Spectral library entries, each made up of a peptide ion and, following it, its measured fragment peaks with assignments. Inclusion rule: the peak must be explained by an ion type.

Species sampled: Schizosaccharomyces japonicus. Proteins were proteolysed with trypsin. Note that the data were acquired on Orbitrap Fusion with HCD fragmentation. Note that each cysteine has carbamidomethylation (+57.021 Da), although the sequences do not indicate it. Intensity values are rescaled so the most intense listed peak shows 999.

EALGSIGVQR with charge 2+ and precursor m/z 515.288
mz:173.092 ab:155 [a2+], mz:201.086 ab:155 [b2+], mz:459.269 ab:731 [y4+], mz:572.352 ab:338 [y5+], mz:659.384 ab:300 [y6+]
mz:716.408 ab:999 [y7+], mz:829.491 ab:191 [y8+]
Confidence in the match: 0.99

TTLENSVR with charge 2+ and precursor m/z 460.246
mz:175.107 ab:136 [a2+], mz:175.122 ab:42 [y1+], mz:185.092 ab:71 [b2-H2O+], mz:187.145 ab:46 [int. TL-CO], mz:203.103 ab:149 [b2+]
mz:215.138 ab:42 [int. TL], mz:243.134 ab:33 [int. LE], mz:298.175 ab:51 [b3-H2O+], mz:361.219 ab:34 [y3+], mz:475.264 ab:280 [y4+]
mz:586.292 ab:48 [y5-H2O+], mz:587.286 ab:48 [y5-NH3+], mz:604.306 ab:733 [y5+], mz:700.372 ab:47 [y6-NH3+], mz:717.391 ab:999 [y6+]
mz:818.437 ab:114 [y7+]
Confidence in the match: 0.99

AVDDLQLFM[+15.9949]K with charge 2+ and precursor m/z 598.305
mz:143.117 ab:751 [a2+], mz:171.113 ab:278 [b2+], mz:377.221 ab:184 [y3-CH4SO+], mz:441.215 ab:272 [y3+], mz:554.301 ab:311 [y4+]
mz:682.358 ab:288 [y5+], mz:795.449 ab:206 [y6+], mz:910.475 ab:341 [y7+], mz:961.498 ab:595 [y8-CH4SO+], mz:1025.496 ab:999 [y8+]
Confidence in the match: 0.99

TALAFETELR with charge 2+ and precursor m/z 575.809
mz:120.080 ab:52 [imm F], mz:145.096 ab:142 [a2+], mz:157.133 ab:38 [int. AL-CO], mz:173.091 ab:293 [b2+], mz:185.128 ab:62 [int. AL]
mz:286.175 ab:233 [b3+], mz:288.201 ab:69 [y2+], mz:357.213 ab:65 [b4+], mz:397.705 ab:41 [y6++], mz:417.243 ab:40 [y3+]
mz:518.291 ab:214 [y4+], mz:647.335 ab:343 [y5+], mz:794.403 ab:885 [y6+], mz:865.439 ab:999 [y7+], mz:978.523 ab:461 [y8+]
Confidence in the match: 0.99

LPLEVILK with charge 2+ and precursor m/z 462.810
mz:147.112 ab:86 [y1+], mz:183.149 ab:184 [a2+], mz:211.144 ab:118 [b2+], mz:260.197 ab:84 [y2+], mz:340.186 ab:128 [int. PLE]
mz:342.203 ab:96 [int. LEV], mz:406.268 ab:999 [y7++], mz:439.253 ab:217 [int. PLEV], mz:472.349 ab:119 [y4+], mz:552.336 ab:122 [b5+]
mz:601.394 ab:315 [y5+], mz:714.476 ab:550 [y6+], mz:811.528 ab:381 [y7+]
Confidence in the match: 0.99